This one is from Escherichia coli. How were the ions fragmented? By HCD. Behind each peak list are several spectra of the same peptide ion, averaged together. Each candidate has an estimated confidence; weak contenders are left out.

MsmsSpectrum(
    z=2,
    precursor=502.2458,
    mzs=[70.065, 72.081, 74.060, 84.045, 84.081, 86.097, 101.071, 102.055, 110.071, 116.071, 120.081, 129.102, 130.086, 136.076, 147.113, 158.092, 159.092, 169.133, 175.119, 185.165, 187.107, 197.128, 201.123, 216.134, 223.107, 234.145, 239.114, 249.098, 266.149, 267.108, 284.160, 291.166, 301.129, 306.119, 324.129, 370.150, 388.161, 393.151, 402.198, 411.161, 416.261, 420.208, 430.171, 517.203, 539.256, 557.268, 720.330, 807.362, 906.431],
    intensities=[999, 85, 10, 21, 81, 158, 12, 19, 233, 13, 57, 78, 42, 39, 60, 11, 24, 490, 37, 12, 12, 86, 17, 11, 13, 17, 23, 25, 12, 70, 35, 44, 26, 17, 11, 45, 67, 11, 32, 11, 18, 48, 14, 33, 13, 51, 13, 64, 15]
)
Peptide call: PVSYHEGSK (0.99)
Calculated mass: 1002.4771 Da
Matched intensity: 88%
Backbone bonds with an ion: 8 of 8
Explained peaks: 147.113 is y1 | 234.145 is y2 | 291.166 is y3 | 420.208 is y4 | 557.268 is y5 | 720.330 is y6 | 807.362 is y7 | 906.431 is y8 | 197.128 is b2 | 284.160 is b3 | 129.102 is y1-H2O | 130.086 is y1-NH3 | 216.134 is y2-H2O | 402.198 is y4-H2O | 539.256 is y5-H2O | 266.149 is b3-H2O | 169.133 is a2 | 187.107 is int(VS) | 239.114 is int(HE-CO) | 249.098 is int(HE-H2O) | 267.108 is int(HE) | 301.129 is int(YH) | 306.119 is int(HEG-H2O) | 324.129 is int(HEG) | 370.150 is int(SYH-H2O) | 388.161 is int(SYH) | 411.161 is int(HEGS) | 430.171 is int(YHE) | 517.203 is int(SYHE) | 70.065 is imm(P) | 72.081 is imm(V) | 84.045 is imm(E-H2O) | 84.081 is imm(K-NH3) | 102.055 is imm(E) | 110.071 is imm(H) | 136.076 is imm(Y)